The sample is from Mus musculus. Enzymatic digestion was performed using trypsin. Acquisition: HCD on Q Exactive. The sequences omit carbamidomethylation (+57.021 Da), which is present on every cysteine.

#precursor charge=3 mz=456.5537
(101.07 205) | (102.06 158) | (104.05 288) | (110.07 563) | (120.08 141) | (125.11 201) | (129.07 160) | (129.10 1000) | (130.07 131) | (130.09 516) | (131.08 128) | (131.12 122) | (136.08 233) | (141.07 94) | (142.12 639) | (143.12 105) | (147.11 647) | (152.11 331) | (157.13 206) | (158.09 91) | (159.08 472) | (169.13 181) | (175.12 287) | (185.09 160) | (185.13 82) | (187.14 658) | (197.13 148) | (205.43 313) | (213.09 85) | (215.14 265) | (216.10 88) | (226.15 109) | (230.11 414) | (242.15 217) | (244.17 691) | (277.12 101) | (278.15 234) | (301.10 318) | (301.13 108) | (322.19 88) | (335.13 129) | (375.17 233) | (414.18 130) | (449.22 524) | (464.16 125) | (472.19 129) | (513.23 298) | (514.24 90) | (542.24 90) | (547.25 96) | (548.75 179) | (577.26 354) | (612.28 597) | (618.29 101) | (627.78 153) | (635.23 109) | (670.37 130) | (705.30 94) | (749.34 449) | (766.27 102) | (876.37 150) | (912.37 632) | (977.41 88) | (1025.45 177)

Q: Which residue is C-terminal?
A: Lysine, i.e. K.

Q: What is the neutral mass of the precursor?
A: The value is 1366.639 Da, the product of (m/z − 1.00728) and 3.

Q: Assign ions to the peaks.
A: 147.11 (y1), 278.15 (y2), 449.22 (y4), 612.28 (y5), 749.34 (y6), 375.17 (y6(2+)), 912.37 (y7), 1025.45 (y8), 513.23 (y8(2+)), 548.75 (y9(2+)), 577.26 (y10(2+)), 627.78 (y11(2+)), 215.14 (b2), 129.10 (y1-H2O), 130.09 (y1-NH3), 197.13 (b2-H2O), 187.14 (a2), 244.17 (a3), 101.07 (int GA-CO), 129.07 (int GA), 131.08 (int TG-CO), 141.07 (int TG-H2O), 157.13 (int AI-CO), 159.08 (int TG), 185.13 (int AI), 230.11 (int TGA), 242.15 (int GAI), 277.12 (int IM[Dioxidation]), 301.10 (int M[Dioxidation]H), 301.13 (int HY), 335.13 (int YGN), 414.18 (int IM[Dioxidation]H), 464.16 (int M[Dioxidation]HY), 472.19 (int HYGN), 104.05 (Imm-M), 110.07 (Imm-H), 136.08 (Imm-Y)

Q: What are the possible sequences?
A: LTGAIM[Dioxidation]HYGNMK (probable, 90%)

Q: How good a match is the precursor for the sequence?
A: By calculation the m/z is 456.5531, which means an error of +1.4 ppm.